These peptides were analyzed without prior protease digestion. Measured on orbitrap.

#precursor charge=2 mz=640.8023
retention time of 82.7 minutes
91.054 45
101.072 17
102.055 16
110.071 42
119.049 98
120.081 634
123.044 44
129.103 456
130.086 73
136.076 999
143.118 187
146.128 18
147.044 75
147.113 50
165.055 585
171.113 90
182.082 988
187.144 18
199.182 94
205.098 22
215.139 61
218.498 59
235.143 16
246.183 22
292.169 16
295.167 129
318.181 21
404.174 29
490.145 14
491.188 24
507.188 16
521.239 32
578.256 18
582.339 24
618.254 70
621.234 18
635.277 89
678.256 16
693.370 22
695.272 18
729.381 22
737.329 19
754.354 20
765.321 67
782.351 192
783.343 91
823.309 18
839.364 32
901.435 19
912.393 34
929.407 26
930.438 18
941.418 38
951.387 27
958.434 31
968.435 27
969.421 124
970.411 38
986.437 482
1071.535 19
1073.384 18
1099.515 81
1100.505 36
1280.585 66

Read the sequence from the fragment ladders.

Taking the precursor at m/z 640.8023 with its charge of 2+, we get a neutral mass of 1279.590 Da.

b ladder from the N-terminus, baseline proton = 1.007:
b2 292.169: +291.162 = tentatively K + Y, order unknown
b4 521.239: +229.070 = tentatively D + N, order unknown
b5 635.277: +114.038 = N
b6 782.351: +147.074 = F
b7 929.407: +147.056 = F
b8 986.437: +57.030 = G
b9 1099.515: +113.078 = L/I
Gap between the last b ion and the whole peptide (MH+, less water): 163.07 = Y

Sequence with mass gaps: <291.162><229.070>NFFGLY. Mass does not tell L from I, so L stands for either.

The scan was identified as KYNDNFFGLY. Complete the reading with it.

- KY: calculated 291.158, observed 291.162
- ND: calculated 229.070, observed 229.070
The whole peptide comes to 1279.587 Da, against 1279.590 measured.

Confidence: 99%
Assignments: F immonium at 120.081, Y immonium at 136.076, GL-CO internal at 143.118, GL internal at 171.113, y1 at 182.082, FG internal at 205.098, b2 at 292.169, y2 at 295.167, FGL internal at 318.181, NDNF internal at 491.188, YNDN internal at 507.188, b4 at 521.239, b5-NH3 at 618.254, b5 at 635.277, a6 at 754.354, b6-NH3 at 765.321, b6 at 782.351, b7-NH3 at 912.393, b7 at 929.407, b8-H2O at 968.435, b8-NH3 at 969.421, b8 at 986.437, a9 at 1071.535, b9 at 1099.515